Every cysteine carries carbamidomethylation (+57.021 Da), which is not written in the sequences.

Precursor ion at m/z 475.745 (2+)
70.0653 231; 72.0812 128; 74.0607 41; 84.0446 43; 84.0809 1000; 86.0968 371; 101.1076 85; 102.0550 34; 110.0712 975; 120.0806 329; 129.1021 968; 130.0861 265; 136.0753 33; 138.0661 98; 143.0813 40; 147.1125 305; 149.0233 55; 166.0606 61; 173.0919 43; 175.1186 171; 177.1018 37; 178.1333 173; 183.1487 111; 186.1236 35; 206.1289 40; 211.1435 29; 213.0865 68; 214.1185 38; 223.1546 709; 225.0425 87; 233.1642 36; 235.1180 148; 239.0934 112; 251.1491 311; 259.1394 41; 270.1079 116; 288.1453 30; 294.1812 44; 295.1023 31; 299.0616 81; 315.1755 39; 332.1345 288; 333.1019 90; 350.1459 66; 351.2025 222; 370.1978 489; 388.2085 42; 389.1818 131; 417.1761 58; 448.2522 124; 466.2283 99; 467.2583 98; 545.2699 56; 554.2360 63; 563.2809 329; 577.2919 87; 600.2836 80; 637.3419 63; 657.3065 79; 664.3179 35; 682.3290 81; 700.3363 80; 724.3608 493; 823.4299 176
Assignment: HIHPDGFK
P(correct): 99%
PTMs: none | Molecular formula: C44H63N13O11 | Calculated mass: 949.4770 Da | Matched intensity: 70% | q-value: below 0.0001 | Residues the ladder does not order: H1-I2
Assignments: y1 = 147.1125 | y2 = 294.1812 | y3 = 351.2025 | y4 = 466.2283 | y5 = 563.2809 | y6 = 700.3363 | b2 = 251.1491 | b3 = 388.2085 | b5 = 600.2836 | b6 = 657.3065 | y1-18 = 129.1021 | y1-17 = 130.0861 | y5-18 = 545.2699 | y6-18 = 682.3290 | b3-18 = 370.1978 | a2 = 223.1546 | int(PD) = 213.0865 | int(HP) = 235.1180 | int(PDG) = 270.1079 | int(HPD) = 350.1459 | int(PDGF) = 417.1761 | immonium P = 70.0653 | immonium K-17 = 84.0809 | immonium L/I = 86.0968 | immonium K = 101.1076 | immonium H = 110.0712 | immonium F = 120.0806

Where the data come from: Species of origin: Schistosoma mansoni. Recorded for this sample: material: male posterior third (back end); time: adult, 45 days after mouse infection; sex: male. The digesting enzyme was trypsin.